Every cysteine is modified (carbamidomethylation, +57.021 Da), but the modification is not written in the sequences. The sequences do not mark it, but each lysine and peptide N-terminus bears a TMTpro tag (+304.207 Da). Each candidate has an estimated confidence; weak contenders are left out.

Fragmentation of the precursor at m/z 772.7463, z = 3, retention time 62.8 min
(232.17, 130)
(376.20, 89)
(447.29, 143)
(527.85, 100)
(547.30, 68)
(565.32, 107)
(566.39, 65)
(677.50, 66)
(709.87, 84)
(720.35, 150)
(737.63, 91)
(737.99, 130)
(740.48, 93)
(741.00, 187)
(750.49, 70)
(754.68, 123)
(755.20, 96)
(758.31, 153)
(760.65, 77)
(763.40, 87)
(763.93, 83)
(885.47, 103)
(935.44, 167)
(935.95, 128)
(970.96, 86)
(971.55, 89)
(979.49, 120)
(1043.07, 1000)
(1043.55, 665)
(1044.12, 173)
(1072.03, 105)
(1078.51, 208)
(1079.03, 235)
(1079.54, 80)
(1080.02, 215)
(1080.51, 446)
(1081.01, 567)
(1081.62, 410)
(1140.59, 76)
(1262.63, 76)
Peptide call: AAPPGAERPTLQFETVDGR (very likely, 90%)
Elemental formula: C95[13C]7H163N27[15N]2O32 | Backbone bonds with an ion: 7 of 18 | Protein match: DUF3592 domain-containing protein (KY5_1948c, A0A291Q630) | Position in protein: 42-60 | Organism: Streptomyces formicae | Measured neutral mass: 2315.217 Da
Identified fragments:
232.17: y2
547.30: y5
1262.63: y11
709.87: y12++
935.44: y17++
970.96: y18++
376.20: b1
447.29: b2
527.85: b8++
885.47: b14++
1043.07: b17++
1072.03: b18++

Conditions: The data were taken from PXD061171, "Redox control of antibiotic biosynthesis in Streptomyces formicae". The sample originates from Streptomyces formicae. Experimental condition: material: whole-cell biomass; medium: SFM agar; time: 5 days growth. Proteins were proteolysed with trypsin. Acquisition details: instrument Orbitrap Eclipse, fragmentation CID. Fragments were measured at unit resolution, so match them within 0.5 m/z.